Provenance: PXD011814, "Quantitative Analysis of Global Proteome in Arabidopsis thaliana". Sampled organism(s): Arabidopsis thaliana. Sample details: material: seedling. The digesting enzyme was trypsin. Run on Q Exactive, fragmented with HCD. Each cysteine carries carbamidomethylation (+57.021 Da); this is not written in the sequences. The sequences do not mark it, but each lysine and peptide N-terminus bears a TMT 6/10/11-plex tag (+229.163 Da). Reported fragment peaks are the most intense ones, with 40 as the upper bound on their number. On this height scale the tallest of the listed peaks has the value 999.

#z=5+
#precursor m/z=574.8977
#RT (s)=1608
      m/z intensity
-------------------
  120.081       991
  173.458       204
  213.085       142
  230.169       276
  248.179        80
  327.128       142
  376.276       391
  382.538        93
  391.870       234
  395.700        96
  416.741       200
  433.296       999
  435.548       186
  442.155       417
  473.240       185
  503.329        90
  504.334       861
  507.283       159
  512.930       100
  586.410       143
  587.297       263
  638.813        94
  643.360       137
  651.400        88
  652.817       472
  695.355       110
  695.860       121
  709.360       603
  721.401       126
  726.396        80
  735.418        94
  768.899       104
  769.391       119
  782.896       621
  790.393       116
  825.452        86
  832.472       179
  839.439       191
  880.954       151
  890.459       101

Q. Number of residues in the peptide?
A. Residue count: 18.

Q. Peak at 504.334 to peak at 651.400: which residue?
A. For a gap of 147.066, the match is phenylalanine (F), with residue mass 147.068.

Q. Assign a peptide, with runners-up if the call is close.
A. KECHCMLFLTPDNDFAGK [99%]

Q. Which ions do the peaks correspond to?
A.
* 376.28 = y1
* 433.30 = y2
* 504.33 = y3
* 651.40 = y4
* 507.28 = b4(2+)
* 587.30 = b5(2+)
* 391.87 = b5(3+)
* 652.82 = b6(2+)
* 435.55 = b6(3+)
* 709.36 = b7(2+)
* 473.24 = b7(3+)
* 782.90 = b8(2+)
* 839.44 = b9(2+)
* 880.95 = b10-18(2+)
* 213.09 = internal PD
* 327.13 = internal PDN
* 442.16 = internal PDND
* 120.08 = F immonium
* 230.17 = intact tag

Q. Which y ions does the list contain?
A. y1, y2, y3 and y4.

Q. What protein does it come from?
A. Ferredoxin-thioredoxin reductase catalytic chain, chloroplastic (FTRC, Q9SJ89), residues 113 to 130 (other genes whose proteins hold it: 2).

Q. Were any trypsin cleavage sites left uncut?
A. n = 1; after K1.

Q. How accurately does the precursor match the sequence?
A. By calculation the m/z is 574.8979, which means an error of -0.4 ppm.